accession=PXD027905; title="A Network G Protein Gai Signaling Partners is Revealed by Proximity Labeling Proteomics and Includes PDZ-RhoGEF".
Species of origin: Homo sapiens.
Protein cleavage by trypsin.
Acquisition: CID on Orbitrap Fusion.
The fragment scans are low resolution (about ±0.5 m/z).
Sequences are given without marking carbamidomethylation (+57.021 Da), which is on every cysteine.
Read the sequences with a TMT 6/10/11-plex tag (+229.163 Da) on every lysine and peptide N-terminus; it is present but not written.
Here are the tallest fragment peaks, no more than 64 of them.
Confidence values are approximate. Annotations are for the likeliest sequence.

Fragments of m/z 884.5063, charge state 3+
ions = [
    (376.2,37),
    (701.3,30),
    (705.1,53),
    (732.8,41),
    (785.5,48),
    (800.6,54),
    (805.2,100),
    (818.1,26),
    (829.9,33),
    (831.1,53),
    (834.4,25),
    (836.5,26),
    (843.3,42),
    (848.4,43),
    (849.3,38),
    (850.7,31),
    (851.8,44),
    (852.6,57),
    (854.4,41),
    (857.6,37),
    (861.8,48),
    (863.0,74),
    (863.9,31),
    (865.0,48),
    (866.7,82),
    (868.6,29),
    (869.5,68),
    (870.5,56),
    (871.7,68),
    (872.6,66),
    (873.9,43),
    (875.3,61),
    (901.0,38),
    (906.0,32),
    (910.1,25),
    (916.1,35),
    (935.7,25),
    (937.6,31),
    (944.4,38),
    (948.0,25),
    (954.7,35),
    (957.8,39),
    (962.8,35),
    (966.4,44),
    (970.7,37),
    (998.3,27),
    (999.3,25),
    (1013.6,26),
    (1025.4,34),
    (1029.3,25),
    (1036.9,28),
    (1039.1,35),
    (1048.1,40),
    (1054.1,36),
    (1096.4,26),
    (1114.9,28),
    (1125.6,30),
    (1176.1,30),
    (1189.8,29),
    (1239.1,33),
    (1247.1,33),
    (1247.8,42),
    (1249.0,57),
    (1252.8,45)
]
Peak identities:
1252.8 → y13
705.1 → y14 2+ +R
805.2 → y16 2+ +AE
869.5 → y17 2+ +E
1125.6 → y23 2+
701.3 → b5
800.6 → b6 +V
857.6 → b7 +G
1114.9 → b10 +GEA
848.4 → b16 2+
1048.1 → b20 2+
1189.8 → b23 2+ +LGL
1239.1 → b24 2+ +V
Top hit: ATSLVVGGEAERPAGALQASLGLVR
Certainty: almost certain, 99%
Precursor mass error: +0.1 ppm | Backbone bonds with an ion: 13 of 24 | Source protein: snRNA-activating protein complex subunit 4 (SNAPC4, Q5SXM2) | Organism: Homo sapiens | Residues whose order the peaks leave open: A1-T2, S3-V5, P13-A16, L17-S20, L21-L23